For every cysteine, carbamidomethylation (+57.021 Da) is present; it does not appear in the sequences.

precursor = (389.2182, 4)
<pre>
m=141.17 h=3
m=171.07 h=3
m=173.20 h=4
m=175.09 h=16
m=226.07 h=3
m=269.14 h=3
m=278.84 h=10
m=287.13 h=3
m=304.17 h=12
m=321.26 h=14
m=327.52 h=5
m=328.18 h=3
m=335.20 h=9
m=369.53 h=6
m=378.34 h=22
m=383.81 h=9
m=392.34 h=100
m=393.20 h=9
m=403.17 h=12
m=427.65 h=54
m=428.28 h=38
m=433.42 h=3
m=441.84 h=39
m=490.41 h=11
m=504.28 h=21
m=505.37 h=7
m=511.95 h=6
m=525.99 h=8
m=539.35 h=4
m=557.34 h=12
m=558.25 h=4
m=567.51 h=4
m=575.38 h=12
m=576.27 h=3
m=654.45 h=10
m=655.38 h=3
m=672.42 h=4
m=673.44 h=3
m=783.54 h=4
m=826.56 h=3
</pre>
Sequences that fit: {"RRENLNVPATVER": "99%"}
PTMs: none
Molecular formula: C64H112N24O21
Theoretical neutral mass: 1552.8434 Da
Precursor error: +0.2 ppm
Explained intensity: 54%
Neutral mass: 1552.844 Da
Order not shown by the fragments: R1-N4
Identified fragments:
y1 +R 175.09
y2 +E 304.17
y3 +V 403.17
y4 +T 504.28
y5 +A 575.38
y6 +P 672.42
b4^2+ 278.84
b5^2+ +L 335.20
b6 +N 783.54
b6^2+ 392.34
b7^2+ +V 441.84
b8^2+ +P 490.41
b9^2+ +A 525.99
y2-17 287.13
b4-17 539.35
y4 isotope 505.37

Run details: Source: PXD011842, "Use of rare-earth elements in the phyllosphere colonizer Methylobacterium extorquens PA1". The sample under study is from Methylorubrum extorquens PA1. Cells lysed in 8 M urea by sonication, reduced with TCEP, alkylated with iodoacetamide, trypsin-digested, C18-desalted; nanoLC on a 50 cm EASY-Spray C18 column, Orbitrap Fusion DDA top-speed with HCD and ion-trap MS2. Proteolysis was carried out with trypsin. Fragmentation was carried out by HCD, with Orbitrap Fusion as the instrument. Fragment m/z values are accurate only to about 0.5.